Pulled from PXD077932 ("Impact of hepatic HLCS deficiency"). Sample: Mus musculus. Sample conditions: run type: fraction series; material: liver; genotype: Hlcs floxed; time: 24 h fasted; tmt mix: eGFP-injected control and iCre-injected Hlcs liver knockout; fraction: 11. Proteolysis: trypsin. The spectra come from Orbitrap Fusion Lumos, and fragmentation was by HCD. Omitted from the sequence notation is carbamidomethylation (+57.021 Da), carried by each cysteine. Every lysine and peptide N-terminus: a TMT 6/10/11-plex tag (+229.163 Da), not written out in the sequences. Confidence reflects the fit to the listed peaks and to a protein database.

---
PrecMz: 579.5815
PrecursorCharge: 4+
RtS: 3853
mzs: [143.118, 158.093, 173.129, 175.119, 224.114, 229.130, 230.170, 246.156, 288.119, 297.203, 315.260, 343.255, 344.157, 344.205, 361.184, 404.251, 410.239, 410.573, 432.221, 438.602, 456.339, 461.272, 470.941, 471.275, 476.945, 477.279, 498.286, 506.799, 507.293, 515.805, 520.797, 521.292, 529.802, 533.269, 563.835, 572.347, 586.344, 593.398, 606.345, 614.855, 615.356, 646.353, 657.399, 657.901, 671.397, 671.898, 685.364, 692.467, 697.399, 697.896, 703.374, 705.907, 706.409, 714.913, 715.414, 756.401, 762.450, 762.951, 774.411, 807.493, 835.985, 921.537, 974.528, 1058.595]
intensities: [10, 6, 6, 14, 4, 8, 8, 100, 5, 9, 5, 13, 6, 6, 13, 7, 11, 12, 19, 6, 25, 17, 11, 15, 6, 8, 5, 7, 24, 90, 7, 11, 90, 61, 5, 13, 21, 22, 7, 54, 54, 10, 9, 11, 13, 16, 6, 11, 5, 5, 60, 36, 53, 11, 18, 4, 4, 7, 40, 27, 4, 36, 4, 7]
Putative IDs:
- ILHVDNHIGISIAGLTADAR (99%)
Modified residues: only the fixed ones | Precursor error: +0.4 ppm | Backbone bonds with an ion: 19 of 19 | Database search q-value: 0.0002 | Protein match: Proteasome subunit alpha type-1 (Psma1, Q9R1P4) | Location: 63-82 | Precursor neutral mass: 2314.297 Da | Order taken from the database: none
Fragment matches: 158.093: y1-NH3; 175.119: y1; 229.130: y2-NH3; 230.170: tag ion; 246.156: y2; 288.119: TAD internal; 297.203: b3++; 315.260: a1; 343.255: b1; 344.157: y3-NH3; 361.184: y3; 404.251: b5++; 410.239: b9+++; 410.573: b9+++ M+1; 432.221: y4; 456.339: b2; 461.272: b6++; 476.945: b11+++; 477.279: b11+++ M+1; 520.797: b7-H2O++; 521.292: b7-NH3++; 529.802: b7++; 533.269: y5; 586.344: b8++; 593.398: b3; 606.345: b9-NH3++; 614.855: b9++; 615.356: b9++ M+1; 646.353: y6; 671.397: b10++; 671.898: b10++ M+1; 685.364: y7-H2O; 692.467: b4; 697.896: y14++; 703.374: y7; 705.907: b11-H2O++; 706.409: b11-H2O++ M+1; 714.913: b11++; 715.414: b11++ M+1; 756.401: y8-H2O; 762.450: b12-H2O++; 774.411: y8; 807.493: b5; 921.537: b6; 974.528: y10; 1058.595: b7